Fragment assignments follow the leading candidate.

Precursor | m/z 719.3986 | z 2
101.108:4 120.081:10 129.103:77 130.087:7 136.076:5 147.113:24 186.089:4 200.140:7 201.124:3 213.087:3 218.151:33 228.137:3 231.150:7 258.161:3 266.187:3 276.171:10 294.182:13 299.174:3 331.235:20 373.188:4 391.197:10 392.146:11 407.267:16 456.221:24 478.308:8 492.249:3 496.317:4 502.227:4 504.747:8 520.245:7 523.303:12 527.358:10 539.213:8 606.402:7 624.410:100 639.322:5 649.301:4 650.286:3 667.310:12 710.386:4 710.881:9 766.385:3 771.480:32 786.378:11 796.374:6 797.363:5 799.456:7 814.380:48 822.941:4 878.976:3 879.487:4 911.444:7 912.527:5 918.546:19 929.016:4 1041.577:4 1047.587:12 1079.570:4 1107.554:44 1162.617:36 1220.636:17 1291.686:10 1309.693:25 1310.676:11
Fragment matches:
147.113  y1
218.151  y2
331.235  y3
527.358  y5
624.410  y6
771.480  y7
918.546  y8
1047.587  y9
1162.617  y10
1309.693  y11
276.171  b2
391.197  b3
520.245  b4
667.310  b5
814.380  b6
911.444  b7
456.221  b7(2+)
504.747  b8(2+)
1107.554  b9
1220.636  b10
1291.686  b11
129.103  y1-H2O
130.087  y1-NH3
200.140  y2-H2O
201.124  y2-NH3
258.161  b2-H2O
373.188  b3-H2O
502.227  b4-H2O
649.301  b5-H2O
650.286  b5-NH3
796.374  b6-H2O
797.363  b6-NH3
101.108  a1
492.249  a4
710.386  prec-H2O(2+)
710.881  prec-NH3(2+)
294.182  int PPV
392.146  int FDE
407.267  int PPVI
478.308  int PPVIA
539.213  int FDEF
120.081  immonium F
Sequence: KFDEFFPPVIAK (confidence 99%)
Calculated monoisotopic mass: 1436.7704 Da
Mass error: +8.5 ppm
Bond coverage: 11 of 11
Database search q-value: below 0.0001
Precursor neutral mass: 1436.783 Da

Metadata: The study covers Nitratidesulfovibrio vulgaris str. Hildenborough and Methanococcus maripaludis S2. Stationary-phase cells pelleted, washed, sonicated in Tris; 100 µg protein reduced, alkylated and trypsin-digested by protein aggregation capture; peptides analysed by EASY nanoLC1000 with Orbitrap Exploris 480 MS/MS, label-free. Experimental condition: material: whole cells; medium: CCMA medium, anaerobic, 37 °C; time: stationary phase. Proteolysis was carried out with trypsin. Spectra were recorded on Orbitrap Exploris 480 using HCD fragmentation.